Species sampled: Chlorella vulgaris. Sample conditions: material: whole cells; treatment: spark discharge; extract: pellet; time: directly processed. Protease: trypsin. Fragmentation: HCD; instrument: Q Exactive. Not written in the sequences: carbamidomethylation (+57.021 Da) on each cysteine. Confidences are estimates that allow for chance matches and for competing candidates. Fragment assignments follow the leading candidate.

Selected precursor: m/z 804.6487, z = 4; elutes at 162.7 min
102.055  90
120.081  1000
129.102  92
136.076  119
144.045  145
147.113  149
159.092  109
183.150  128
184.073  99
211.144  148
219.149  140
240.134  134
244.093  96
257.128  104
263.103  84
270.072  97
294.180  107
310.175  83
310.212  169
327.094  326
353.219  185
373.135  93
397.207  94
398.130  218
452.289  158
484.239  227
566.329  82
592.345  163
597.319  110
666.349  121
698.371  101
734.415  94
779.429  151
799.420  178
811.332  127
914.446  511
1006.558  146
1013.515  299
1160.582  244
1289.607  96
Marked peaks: 120.08 = immonium F | 914.45 = y8+ | 1013.52 = y9+ | 1160.58 = y10+ | 484.24 = y4+ | 353.22 = b4+ | 799.42 = y7+ | 310.21 = PLV internal | 452.29 = b5+ | 147.11 = y1+ | 211.14 = PL internal | 240.13 = b3+ | 183.15 = PL-CO internal | 136.08 = immonium Y | 597.32 = y5+ | 698.37 = y6+ | 244.09 = DQ internal | 734.42 = b9+ | 397.21 = y3+ | 373.14 = DQE internal | 129.10 = y1-H2O+ | 102.06 = immonium E | 263.10 = DF internal | 310.18 = y2+ | 566.33 = b7+
Best candidate: AAPLVGGPAPDFTATAVFDQEFVDTTLSSYK
Reliability: 99%
Mods: none
Chemical formula: C147H219N33O48
Calculated monoisotopic mass: 3214.5710 Da
Intensity explained: 68%